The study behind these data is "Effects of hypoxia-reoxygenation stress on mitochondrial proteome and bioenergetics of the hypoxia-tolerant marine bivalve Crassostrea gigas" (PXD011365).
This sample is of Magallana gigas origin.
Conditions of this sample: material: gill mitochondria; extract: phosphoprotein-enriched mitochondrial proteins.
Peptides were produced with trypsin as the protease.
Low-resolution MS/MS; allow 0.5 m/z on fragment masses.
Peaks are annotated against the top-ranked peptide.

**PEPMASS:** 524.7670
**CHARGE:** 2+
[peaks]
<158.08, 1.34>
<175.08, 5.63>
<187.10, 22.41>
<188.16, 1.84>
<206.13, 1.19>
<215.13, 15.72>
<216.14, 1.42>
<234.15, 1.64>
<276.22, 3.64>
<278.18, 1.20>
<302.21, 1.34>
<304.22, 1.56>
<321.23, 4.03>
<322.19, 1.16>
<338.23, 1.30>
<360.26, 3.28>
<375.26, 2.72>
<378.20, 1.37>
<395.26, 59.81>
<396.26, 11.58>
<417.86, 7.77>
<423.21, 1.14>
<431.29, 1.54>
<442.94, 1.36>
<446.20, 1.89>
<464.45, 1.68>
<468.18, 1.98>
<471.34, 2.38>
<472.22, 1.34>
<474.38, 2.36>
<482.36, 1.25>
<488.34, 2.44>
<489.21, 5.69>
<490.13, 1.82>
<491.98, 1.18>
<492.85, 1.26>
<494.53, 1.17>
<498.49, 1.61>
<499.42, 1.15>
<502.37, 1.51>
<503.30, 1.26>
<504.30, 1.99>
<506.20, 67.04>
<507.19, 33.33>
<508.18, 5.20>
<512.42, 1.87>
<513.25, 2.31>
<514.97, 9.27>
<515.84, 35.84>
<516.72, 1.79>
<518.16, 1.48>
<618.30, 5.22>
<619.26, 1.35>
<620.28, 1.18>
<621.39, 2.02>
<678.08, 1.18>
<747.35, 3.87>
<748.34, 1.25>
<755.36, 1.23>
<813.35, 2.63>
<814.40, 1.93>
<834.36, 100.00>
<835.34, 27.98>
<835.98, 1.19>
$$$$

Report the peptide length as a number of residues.
The peptide is 9 residues long.

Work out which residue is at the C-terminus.
Residue: arginine (R).

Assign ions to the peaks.
ion	m/z
y(1)	175.08
y(2)	276.22
y(3)	375.26
y(5)	618.30
y(6)	747.35
y(7)	834.36
y(7)^2+	417.86
y(8)^2+	474.38
b(2)	215.13
a(2)	187.10
p-H2O^2+	515.84
y(5) iso1	619.26
y(6) iso1	748.34
y(7) iso1	835.34

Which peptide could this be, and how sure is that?
TISENEVTR
Posterior probability: 99%

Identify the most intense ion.
The ion y(7) gives the peak at m/z 834.36; it corresponds to the last 7 residues (SENEVTR), charge 1+.